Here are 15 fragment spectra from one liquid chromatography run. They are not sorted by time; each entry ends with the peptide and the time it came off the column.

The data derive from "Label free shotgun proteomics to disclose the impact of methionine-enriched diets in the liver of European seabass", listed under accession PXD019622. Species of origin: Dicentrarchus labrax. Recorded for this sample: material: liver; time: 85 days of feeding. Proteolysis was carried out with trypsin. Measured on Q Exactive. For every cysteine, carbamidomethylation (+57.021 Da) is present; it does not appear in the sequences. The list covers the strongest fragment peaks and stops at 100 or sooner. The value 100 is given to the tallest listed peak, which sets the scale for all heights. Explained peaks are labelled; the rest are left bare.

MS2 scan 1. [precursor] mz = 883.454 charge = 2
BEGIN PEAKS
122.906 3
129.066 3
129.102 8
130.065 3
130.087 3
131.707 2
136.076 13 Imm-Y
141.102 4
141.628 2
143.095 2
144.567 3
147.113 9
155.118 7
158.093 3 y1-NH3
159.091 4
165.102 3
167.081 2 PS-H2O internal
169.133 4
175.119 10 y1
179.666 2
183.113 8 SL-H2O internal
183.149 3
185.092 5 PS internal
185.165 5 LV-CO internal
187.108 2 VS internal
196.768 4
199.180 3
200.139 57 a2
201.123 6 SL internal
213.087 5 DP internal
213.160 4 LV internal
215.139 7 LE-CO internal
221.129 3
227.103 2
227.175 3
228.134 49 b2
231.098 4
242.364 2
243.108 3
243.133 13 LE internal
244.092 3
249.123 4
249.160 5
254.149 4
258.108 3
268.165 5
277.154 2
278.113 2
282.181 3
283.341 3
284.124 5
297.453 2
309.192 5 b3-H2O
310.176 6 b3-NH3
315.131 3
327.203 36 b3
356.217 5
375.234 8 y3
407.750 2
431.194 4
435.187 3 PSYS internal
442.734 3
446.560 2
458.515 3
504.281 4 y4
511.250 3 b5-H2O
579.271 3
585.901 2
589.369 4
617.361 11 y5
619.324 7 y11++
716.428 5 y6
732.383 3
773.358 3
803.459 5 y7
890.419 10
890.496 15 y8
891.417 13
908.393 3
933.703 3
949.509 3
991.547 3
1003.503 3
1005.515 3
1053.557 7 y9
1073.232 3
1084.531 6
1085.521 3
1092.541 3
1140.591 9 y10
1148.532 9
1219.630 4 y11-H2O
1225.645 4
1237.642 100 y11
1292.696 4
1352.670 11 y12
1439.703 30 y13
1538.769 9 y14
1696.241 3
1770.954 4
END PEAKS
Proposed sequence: NLVSDPSYSSVLESLR
P(correct): 99%
Eluted at 118.8 min

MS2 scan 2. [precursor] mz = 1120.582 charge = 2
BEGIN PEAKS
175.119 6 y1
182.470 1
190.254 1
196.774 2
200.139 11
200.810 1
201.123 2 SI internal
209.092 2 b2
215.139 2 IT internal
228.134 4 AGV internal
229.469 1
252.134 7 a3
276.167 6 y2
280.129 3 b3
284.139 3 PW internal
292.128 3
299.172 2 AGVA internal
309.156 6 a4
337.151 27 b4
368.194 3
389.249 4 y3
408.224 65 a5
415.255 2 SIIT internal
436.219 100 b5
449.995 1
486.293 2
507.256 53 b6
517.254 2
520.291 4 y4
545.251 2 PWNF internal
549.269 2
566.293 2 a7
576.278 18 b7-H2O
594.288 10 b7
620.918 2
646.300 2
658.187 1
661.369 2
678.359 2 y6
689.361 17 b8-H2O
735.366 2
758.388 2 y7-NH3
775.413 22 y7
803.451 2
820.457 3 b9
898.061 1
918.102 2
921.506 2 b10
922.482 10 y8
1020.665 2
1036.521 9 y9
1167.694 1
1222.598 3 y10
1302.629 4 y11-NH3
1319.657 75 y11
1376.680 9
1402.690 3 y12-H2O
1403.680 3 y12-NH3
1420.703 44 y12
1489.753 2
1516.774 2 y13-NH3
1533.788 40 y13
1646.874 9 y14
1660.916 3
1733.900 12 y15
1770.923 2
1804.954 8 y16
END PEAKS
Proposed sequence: [Gln->pyro-Glu]-QPAGVASIITPWNFPSAMITR
P(correct): 99%
Eluted at 151.3 min

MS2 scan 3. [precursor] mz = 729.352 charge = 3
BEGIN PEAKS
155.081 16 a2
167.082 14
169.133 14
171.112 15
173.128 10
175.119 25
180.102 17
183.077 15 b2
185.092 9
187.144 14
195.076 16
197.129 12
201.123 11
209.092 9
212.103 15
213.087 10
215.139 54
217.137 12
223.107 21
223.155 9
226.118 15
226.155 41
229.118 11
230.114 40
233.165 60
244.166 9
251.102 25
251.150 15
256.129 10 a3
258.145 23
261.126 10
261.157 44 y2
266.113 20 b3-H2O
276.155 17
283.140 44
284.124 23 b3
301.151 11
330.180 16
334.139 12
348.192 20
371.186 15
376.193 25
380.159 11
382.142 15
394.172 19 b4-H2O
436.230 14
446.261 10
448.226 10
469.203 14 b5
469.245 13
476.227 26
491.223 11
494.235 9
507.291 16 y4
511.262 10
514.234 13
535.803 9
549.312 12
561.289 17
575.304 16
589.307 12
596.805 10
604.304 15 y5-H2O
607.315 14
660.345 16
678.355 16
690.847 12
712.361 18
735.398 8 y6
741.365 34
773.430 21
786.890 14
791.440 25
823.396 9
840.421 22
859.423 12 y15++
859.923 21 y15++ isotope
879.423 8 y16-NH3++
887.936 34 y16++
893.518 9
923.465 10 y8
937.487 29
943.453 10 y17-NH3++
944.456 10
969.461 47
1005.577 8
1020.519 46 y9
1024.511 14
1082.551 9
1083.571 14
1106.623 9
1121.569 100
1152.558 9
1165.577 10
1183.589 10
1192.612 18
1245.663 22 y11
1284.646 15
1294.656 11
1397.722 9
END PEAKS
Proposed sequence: [Gln->pyro-Glu]-QATQGPCNTPKPGMLDFVNK
P(correct): 98%
Further peaks fit a co-eluting peptide: LFSYMYSTAPSPVHIDNSR [z=3] - 175.119 y1 | 348.192 b3 | 376.193 y3 | 491.223 y4 | 741.365 y6 | 937.487 y8 | 1024.511 y9 | 1121.569 y10 | 1192.612 y11
Eluted at 89.7 min

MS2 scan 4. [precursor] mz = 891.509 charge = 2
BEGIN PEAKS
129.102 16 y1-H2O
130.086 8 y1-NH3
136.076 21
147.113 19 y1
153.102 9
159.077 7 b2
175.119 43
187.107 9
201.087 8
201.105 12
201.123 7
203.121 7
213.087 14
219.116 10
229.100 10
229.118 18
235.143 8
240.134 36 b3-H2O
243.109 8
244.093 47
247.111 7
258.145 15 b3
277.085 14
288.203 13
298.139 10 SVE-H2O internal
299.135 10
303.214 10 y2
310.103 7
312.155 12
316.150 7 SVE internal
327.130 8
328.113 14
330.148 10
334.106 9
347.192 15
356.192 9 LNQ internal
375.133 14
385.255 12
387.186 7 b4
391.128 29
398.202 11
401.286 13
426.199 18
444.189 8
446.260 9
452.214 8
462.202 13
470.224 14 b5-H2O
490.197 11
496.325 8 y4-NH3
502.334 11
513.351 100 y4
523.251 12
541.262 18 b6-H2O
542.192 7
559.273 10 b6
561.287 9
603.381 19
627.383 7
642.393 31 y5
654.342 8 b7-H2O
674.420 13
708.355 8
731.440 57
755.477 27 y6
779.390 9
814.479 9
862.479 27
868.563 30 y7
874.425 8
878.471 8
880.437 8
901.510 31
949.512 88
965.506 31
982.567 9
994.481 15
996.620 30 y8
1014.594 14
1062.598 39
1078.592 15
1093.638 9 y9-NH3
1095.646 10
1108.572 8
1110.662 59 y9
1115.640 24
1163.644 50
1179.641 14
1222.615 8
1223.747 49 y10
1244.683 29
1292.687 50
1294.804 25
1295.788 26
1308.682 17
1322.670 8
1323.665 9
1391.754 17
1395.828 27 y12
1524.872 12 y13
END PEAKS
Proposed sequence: ASVETALNQLLEPIRK
P(correct): 99%
Further peaks fit a co-eluting peptide: DDPMTNLNTAFDVAEK [z=2] - 328.113 b3 | 347.192 y3 | 446.260 y4 | 561.287 y5 | 708.355 y6 | 779.390 y7 | 880.437 y8 | 994.481 y9
Eluted at 116.5 min

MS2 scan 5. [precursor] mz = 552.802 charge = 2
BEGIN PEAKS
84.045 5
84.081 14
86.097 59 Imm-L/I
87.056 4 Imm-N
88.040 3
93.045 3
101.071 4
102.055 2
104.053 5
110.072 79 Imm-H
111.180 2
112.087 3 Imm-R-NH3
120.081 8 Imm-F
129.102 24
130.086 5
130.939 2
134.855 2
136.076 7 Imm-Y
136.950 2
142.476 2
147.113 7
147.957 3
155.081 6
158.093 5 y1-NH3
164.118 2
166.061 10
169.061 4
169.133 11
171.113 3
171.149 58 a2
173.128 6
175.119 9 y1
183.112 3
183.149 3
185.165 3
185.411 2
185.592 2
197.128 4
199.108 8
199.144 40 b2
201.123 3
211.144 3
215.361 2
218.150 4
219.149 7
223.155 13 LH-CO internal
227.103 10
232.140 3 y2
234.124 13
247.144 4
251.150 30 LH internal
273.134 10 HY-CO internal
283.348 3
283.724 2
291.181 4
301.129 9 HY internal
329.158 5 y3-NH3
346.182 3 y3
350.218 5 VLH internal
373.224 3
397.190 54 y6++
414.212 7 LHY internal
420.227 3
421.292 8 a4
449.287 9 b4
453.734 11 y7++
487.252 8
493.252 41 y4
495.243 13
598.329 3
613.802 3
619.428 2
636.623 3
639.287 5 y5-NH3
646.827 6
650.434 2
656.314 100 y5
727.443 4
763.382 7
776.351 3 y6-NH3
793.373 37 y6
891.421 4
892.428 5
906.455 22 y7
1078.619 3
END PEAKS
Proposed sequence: VVLHYFNGR
P(correct): 99%
Eluted at 41.0 min

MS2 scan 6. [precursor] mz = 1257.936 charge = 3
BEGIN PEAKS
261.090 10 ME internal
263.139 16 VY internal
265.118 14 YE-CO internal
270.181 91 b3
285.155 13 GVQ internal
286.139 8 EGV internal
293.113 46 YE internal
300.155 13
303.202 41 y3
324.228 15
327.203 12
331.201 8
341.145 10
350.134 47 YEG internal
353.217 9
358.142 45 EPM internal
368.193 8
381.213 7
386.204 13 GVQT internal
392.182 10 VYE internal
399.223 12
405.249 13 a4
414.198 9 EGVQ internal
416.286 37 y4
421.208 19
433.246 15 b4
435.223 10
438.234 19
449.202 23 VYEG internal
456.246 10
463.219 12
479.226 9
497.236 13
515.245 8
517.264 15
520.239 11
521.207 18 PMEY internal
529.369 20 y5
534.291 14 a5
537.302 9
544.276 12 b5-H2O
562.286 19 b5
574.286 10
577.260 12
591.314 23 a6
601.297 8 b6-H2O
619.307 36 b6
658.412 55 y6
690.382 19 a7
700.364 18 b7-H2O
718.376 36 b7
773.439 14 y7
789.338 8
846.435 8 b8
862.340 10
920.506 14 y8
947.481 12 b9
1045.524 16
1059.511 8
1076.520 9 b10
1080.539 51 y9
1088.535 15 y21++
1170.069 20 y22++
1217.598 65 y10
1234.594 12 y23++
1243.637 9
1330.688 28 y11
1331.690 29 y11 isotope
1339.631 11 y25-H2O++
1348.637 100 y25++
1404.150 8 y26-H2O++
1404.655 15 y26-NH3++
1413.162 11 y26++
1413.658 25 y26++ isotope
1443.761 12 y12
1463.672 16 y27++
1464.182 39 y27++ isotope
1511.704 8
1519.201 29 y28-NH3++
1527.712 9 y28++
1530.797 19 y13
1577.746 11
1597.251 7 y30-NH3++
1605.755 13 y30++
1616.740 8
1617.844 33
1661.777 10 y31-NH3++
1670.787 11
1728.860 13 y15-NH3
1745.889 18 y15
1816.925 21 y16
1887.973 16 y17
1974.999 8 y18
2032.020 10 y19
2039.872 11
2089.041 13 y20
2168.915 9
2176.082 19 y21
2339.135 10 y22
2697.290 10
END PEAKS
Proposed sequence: GLVYEGVQTEPMEYSGGSAAQSSLLHCFDELLGVK
P(correct): 99%
Eluted at 145.4 min

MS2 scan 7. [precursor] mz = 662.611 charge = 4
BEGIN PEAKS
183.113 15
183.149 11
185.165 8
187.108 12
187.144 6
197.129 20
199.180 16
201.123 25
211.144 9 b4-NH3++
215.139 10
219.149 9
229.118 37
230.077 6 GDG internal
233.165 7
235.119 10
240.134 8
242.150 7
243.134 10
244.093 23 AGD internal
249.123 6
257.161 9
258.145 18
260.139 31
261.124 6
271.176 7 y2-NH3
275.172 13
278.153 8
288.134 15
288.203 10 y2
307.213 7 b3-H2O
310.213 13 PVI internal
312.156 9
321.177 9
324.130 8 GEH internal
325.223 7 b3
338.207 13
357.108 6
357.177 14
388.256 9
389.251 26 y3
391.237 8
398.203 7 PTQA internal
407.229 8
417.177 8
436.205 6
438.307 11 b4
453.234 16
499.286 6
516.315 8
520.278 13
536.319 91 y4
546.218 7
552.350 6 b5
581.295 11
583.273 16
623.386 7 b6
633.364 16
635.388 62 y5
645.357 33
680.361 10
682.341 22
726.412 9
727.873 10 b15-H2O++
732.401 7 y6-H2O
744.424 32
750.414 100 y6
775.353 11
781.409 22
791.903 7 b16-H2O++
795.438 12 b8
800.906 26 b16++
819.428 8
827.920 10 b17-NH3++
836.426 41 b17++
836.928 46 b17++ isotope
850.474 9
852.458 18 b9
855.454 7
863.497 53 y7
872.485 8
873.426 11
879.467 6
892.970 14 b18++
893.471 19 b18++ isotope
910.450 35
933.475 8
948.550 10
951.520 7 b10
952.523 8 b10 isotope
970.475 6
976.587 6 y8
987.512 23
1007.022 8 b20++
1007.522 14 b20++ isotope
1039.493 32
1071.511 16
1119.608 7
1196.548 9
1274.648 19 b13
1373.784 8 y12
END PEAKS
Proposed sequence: KPVINAGDGVGEHPTQALLDVFTIR
P(correct): 99%
Eluted at 113.4 min

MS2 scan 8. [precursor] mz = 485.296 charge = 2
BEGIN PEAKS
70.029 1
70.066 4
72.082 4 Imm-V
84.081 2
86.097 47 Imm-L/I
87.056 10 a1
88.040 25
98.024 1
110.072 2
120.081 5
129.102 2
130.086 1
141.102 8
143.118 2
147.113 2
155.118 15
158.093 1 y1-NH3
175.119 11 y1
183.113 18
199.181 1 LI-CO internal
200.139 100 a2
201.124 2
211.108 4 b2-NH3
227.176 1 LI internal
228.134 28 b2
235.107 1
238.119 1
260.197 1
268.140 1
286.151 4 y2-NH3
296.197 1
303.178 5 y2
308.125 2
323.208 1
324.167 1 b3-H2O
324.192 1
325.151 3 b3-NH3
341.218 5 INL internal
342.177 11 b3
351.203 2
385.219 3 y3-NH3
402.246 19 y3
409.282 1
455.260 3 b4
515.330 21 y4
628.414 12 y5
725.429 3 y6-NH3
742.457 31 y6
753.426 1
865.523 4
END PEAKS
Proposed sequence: NINLIVQR
P(correct): 99%
Eluted at 57.1 min

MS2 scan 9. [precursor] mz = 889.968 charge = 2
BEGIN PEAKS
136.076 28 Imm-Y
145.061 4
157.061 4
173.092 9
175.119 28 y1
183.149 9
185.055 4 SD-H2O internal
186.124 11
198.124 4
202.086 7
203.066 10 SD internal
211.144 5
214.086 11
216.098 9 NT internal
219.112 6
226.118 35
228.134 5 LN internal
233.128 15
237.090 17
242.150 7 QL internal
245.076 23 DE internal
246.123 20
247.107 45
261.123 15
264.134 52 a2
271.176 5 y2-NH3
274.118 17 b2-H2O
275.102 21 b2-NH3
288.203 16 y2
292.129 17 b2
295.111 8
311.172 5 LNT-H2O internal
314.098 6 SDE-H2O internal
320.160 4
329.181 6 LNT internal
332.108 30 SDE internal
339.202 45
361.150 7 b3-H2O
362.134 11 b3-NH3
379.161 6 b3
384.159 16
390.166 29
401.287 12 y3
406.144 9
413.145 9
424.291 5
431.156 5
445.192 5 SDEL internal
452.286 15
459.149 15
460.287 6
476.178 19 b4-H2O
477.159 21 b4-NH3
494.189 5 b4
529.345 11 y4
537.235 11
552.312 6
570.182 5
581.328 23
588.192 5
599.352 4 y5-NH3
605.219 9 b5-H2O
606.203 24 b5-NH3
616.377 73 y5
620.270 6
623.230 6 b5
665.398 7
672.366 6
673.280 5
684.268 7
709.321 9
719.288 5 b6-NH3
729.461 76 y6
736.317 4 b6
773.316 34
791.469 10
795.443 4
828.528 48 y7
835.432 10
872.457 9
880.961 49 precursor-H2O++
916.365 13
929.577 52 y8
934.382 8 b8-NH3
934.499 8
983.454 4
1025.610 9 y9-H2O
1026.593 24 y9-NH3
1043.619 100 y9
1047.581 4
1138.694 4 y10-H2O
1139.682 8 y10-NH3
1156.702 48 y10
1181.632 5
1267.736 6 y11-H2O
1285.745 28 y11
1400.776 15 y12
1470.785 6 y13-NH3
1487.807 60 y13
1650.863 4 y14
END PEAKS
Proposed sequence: QYSDELNTVISQLLR
P(correct): 99%
Eluted at 146.3 min

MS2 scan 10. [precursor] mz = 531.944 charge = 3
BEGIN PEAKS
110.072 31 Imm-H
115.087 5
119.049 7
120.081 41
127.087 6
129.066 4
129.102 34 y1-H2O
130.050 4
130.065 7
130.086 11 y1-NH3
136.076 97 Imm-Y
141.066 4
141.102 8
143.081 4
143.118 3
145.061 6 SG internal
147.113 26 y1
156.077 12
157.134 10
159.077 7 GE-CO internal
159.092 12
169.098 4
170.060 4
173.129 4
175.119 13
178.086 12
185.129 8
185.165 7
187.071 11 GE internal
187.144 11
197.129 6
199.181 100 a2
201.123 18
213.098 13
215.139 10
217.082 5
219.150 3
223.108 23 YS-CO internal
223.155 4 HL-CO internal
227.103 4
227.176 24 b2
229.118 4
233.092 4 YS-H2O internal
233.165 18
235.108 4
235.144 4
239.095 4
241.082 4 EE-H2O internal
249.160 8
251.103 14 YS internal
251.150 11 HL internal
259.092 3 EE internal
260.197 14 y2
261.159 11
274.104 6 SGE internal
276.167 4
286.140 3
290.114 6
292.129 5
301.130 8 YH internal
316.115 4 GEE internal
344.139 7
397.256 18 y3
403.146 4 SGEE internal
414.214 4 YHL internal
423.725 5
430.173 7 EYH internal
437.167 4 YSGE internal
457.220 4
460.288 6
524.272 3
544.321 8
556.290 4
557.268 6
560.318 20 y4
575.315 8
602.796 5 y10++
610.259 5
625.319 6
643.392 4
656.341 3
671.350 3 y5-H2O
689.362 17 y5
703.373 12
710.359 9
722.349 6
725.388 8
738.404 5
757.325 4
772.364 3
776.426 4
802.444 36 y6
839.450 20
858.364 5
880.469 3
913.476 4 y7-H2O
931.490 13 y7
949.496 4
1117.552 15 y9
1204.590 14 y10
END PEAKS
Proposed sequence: LIYSGEELEYHLK
P(correct): 99%
Eluted at 74.1 min

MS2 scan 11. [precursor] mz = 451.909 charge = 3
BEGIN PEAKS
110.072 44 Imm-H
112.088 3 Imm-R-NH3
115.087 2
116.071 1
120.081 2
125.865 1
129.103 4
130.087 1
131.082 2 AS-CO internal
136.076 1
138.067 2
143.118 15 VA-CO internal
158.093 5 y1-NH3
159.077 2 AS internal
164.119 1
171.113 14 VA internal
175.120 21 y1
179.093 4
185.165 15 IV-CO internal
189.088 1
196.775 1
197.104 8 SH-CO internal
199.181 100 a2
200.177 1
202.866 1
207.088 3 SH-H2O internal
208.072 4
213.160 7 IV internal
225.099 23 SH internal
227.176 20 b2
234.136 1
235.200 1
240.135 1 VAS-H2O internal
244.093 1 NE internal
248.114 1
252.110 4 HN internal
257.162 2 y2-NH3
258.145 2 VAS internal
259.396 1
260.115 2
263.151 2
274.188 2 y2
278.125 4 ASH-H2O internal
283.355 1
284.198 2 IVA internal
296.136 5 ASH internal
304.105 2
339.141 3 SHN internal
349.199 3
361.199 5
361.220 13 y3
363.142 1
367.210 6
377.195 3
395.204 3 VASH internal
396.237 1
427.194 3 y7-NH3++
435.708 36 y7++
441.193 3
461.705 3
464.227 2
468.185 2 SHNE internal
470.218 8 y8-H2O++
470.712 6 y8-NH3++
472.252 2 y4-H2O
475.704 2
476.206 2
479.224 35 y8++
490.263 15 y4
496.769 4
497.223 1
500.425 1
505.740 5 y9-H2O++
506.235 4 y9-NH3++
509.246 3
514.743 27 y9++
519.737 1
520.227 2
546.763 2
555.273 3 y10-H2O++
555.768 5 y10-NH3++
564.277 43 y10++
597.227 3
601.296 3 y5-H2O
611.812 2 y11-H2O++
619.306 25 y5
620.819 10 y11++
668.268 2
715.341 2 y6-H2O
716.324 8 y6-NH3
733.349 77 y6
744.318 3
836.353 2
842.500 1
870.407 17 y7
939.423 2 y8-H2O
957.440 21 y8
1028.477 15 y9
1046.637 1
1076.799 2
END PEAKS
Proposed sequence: IIVASHNEESVR
P(correct): 99%
Eluted at 22.5 min

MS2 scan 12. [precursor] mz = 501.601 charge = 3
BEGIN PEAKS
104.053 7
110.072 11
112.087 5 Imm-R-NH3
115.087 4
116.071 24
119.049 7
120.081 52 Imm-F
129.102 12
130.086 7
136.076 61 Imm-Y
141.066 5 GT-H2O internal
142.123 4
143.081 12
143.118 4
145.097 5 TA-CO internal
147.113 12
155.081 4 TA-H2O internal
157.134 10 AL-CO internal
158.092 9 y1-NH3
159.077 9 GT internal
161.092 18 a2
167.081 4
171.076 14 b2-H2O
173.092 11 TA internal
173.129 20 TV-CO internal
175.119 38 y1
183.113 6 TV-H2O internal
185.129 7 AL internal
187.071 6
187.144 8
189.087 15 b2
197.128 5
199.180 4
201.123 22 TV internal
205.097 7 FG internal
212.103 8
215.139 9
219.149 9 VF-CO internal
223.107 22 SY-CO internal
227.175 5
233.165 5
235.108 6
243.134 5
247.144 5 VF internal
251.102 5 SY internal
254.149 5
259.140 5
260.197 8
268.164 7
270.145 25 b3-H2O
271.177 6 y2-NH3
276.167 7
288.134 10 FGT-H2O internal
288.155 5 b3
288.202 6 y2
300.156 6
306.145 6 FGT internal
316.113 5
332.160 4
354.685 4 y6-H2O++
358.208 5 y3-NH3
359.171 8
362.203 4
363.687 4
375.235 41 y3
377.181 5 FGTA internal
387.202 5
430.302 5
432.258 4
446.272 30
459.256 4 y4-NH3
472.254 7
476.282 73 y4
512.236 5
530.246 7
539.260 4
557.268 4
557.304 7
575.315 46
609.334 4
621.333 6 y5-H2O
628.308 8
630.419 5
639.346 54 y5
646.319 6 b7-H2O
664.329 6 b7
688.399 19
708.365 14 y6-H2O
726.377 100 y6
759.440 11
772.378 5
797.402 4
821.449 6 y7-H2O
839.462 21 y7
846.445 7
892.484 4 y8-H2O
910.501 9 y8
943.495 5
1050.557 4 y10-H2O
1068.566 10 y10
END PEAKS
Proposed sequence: STVFGTALSYTSLR
P(correct): 99%
Eluted at 109.0 min

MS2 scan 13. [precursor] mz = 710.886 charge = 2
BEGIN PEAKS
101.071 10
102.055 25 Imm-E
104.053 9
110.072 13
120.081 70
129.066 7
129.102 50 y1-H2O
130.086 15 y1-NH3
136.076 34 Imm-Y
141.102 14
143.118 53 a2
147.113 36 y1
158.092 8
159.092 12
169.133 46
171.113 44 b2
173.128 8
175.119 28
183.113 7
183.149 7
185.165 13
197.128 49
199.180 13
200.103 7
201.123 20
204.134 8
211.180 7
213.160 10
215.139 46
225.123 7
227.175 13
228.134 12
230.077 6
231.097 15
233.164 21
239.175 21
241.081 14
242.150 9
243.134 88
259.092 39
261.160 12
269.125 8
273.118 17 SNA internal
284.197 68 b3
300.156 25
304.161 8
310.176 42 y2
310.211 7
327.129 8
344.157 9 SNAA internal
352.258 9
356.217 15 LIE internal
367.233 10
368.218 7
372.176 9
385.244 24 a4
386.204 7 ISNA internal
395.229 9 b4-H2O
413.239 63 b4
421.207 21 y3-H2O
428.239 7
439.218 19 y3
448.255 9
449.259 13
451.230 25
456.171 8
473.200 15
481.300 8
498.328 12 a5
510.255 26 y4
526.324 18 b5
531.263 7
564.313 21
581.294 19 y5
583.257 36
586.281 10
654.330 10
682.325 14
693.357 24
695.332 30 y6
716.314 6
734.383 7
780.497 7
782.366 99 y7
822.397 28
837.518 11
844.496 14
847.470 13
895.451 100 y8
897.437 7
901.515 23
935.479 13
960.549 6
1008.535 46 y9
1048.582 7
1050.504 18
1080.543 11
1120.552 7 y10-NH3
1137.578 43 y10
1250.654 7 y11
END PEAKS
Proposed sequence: GLIEIISNAAEYK
P(correct): 99%
Eluted at 124.5 min

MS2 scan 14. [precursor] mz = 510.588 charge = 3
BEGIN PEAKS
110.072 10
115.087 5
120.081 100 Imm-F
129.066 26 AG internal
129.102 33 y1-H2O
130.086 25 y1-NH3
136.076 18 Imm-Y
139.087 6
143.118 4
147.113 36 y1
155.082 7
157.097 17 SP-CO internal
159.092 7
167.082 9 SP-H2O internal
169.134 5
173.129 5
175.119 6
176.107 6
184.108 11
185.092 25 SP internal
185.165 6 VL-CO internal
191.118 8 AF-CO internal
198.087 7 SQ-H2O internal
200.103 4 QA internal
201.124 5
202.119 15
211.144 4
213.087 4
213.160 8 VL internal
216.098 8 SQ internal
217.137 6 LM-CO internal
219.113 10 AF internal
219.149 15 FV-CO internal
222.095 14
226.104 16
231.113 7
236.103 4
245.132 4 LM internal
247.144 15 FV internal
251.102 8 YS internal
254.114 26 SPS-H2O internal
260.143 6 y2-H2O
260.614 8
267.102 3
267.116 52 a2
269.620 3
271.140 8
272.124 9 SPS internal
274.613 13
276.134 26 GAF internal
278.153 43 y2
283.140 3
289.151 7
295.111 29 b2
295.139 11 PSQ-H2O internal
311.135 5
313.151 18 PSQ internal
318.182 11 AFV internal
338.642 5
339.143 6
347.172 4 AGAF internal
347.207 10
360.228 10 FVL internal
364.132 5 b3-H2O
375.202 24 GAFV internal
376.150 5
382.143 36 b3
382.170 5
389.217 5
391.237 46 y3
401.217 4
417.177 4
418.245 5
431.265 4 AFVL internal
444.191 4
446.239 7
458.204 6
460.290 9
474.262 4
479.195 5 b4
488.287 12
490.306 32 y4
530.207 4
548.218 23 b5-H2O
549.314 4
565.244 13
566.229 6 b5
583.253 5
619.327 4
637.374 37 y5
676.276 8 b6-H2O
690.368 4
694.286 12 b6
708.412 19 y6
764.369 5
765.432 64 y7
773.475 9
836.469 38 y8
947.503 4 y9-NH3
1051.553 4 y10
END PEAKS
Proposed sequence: MYSPSQAGAFVLMK
P(correct): 99%
Eluted at 100.2 min

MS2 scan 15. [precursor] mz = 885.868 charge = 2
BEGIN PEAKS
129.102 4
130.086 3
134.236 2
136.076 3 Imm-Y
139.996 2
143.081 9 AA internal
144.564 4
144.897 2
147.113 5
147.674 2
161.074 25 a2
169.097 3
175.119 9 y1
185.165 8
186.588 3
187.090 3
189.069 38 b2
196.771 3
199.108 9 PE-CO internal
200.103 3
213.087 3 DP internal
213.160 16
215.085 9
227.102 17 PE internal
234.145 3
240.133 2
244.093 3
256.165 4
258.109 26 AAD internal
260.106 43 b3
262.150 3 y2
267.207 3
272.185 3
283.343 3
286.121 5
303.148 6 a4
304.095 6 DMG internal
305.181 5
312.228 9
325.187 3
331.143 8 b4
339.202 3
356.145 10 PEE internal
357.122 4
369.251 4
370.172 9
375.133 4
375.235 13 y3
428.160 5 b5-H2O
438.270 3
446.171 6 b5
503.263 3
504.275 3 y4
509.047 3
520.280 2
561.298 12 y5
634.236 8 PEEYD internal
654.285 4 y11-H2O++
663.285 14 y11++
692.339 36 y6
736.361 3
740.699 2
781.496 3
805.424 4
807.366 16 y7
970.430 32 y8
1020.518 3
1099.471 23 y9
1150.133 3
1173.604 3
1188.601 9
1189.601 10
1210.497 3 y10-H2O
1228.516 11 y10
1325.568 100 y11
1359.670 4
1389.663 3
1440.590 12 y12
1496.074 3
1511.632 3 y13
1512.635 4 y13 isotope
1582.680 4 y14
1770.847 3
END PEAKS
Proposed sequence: GMAADPEEYDMGELSR
P(correct): 99%
Eluted at 82.5 min